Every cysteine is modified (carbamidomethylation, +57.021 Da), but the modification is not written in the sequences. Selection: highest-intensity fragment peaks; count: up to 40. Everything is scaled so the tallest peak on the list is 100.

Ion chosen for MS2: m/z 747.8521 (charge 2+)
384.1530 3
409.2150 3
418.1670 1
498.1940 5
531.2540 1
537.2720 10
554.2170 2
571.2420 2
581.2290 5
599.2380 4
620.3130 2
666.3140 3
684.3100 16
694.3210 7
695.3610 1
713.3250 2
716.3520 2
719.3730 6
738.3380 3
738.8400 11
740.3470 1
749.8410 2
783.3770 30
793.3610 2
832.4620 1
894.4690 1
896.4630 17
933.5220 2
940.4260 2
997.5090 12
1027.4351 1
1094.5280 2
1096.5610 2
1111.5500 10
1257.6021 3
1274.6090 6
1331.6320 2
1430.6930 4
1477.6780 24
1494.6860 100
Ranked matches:
#1 YGYNTIVM[Oxidation]GASFR	confident
Modifications: oxidation on M8
Calculated monoisotopic mass: 1493.6973 Da
Precursor mass error: -5.1 ppm
Share of listed intensity explained: 80%
Protein: Transaldolase (PDIGIT_LOCUS14027, A0A9W4UTG1)
Protein positions: 217-229
Precursor neutral mass: 1493.690 Da
Stretches of unproven order: G9-A10, S11-R13
Fragment matches:
- y3, 409.2150
- y5, 537.2720
- y6, 684.3100
- y7, 783.3770
- y8, 896.4630
- y9, 997.5090
- y10, 1111.5500
- y11, 1274.6090
- y12, 1331.6320
- y12^2, 666.3140
- b3, 384.1530
- b4, 498.1940
- b5, 599.2380
- y6-CH4SO, 620.3130
- y8-CH4SO, 832.4620
- y10-NH3, 1094.5280
- b5-H2O, 581.2290
- b6-H2O, 694.3210
- b8-H2O, 940.4260
- p-H2O^2, 738.8400
- p, 1494.6860

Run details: The sample was obtained from Periconia digitata. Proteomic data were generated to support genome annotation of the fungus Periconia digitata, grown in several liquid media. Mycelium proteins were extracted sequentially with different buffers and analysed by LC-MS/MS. The proteins underwent trypsin digestion. For these measurements the instrument was timsTOF Pro.